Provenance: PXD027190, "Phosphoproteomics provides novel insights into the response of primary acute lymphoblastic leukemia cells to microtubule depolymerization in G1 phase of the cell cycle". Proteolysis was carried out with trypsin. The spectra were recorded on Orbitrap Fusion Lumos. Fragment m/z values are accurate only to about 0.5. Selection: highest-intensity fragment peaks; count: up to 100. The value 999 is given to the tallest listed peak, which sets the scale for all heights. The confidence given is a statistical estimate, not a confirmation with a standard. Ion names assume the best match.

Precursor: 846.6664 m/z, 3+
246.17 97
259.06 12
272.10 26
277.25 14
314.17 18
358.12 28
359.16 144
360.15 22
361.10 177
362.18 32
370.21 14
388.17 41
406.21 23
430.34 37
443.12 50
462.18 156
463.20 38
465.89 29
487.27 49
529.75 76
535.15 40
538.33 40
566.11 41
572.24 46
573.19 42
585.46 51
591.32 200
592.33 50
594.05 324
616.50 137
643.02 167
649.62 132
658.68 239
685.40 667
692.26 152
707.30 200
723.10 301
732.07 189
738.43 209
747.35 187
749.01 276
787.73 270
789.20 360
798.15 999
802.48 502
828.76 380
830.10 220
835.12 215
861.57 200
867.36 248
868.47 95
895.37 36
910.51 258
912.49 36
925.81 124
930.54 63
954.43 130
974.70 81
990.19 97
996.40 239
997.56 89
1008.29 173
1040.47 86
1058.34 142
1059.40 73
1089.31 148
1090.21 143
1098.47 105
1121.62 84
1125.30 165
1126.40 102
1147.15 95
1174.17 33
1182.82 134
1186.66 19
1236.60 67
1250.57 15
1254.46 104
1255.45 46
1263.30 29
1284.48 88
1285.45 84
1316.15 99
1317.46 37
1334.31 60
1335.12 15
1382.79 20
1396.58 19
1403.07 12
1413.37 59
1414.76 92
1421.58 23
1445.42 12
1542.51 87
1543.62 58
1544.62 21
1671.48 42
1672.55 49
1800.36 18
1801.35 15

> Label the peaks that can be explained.
246.17 -> y2 | 361.10 -> y3 | 462.18 -> y4 | 591.32 -> y5 | 738.43 -> y6 | 867.36 -> y7 | 996.40 -> y8 | 1125.30 -> y9 | 1254.46 -> y10 | 1382.79 -> y11 | 692.26 -> y11^2 | 358.12 -> b1 | 487.27 -> b2 | 616.50 -> b3 | 747.35 -> b4 | 861.57 -> b5 | 1284.48 -> b8 | 1413.37 -> b9 | 707.30 -> b9^2 | 1542.51 -> b10 | 1671.48 -> b11 | 974.70 -> b13^2 | 1089.31 -> b15^2 | 1147.15 -> b16^2 | 1182.82 -> b17^2 | 930.54 -> b6-98 | 1058.34 -> b7-98 | 1186.66 -> b8-98 | 594.05 -> b8-98^2 | 658.68 -> b9-98^2 | 723.10 -> b10-98^2 | 787.73 -> b11-98^2 | 925.81 -> b13-98^2 | 990.19 -> b14-98^2 | 1040.47 -> b15-98^2 | 362.18 -> y3 13C | 463.20 -> y4 13C | 592.33 -> y5 13C | 868.47 -> y7 13C | 997.56 -> y8 13C | 1059.40 -> b7-98 13C | 1126.40 -> y9 13C | 1255.45 -> y10 13C | 1285.45 -> b8 13C | 1543.62 -> b10 13C | 1672.55 -> b11 13C

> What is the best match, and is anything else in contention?
(+229.16)-QEEMNS(+79.97)QQEEEEM(+15.99)ETDAR
Estimated probability: 99%

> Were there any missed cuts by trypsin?
Count: 0.

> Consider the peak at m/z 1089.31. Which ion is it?
The signal at m/z 1089.31 corresponds to b15^2, namely the first 15 residues (QEEMNSQQEEEEMET), charge 2+.

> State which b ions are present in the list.
b1, b2, b3, b4, b5, b8, b9, b10, b11, b13, b15, b16 and b17.

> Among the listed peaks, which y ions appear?
y2, y3, y4, y5, y6, y7, y8, y9, y10 and y11.